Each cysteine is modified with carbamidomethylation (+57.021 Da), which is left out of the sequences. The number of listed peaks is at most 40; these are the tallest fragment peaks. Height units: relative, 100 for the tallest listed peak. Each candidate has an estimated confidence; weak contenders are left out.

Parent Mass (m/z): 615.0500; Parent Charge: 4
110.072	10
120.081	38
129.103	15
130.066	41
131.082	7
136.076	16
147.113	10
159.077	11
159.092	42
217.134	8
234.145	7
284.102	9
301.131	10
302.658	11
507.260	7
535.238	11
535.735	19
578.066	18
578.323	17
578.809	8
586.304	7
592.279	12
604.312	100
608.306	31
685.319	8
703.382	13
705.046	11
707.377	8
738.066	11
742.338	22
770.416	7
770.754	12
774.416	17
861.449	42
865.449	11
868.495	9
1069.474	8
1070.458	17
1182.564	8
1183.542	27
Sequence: TGPFAEHSN[Deamidated]QLWNISAVPSWSK (0.65); or TGPFAEHSNQ[Deamidated]LWNISAVPSWSK (0.35)
The site of the modification is ambiguous.
Source protein: Serine/threonine-protein phosphatase 2A activator (PTPA, Q15257) | Protein positions: 300-321 | Organism: Homo sapiens | Observed mass: 2456.171 Da
Peaks accounted for for the leading candidate: 110.072 = imm. H | 120.081 = imm. F | 129.103 = y1-H2O | 131.082 = a2 | 147.113 = y1 | 159.077 = b2 | 159.092 = imm. W | 234.145 = y2 | 301.131 = internal WN | 302.658 = y5^2 | 507.260 = y4 | 535.735 = b10^2 | 586.304 = y5-H2O | 592.279 = b11^2 | 604.312 = y5 | 685.319 = b12^2 | 703.382 = y6 | 742.338 = b13^2 | 774.416 = y7 | 861.449 = y8 | 1070.458 = b10 | 1183.542 = b11

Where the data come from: Sample source (organism): Homo sapiens. Protein digestion was performed with trypsin. Precursors were fragmented using HCD.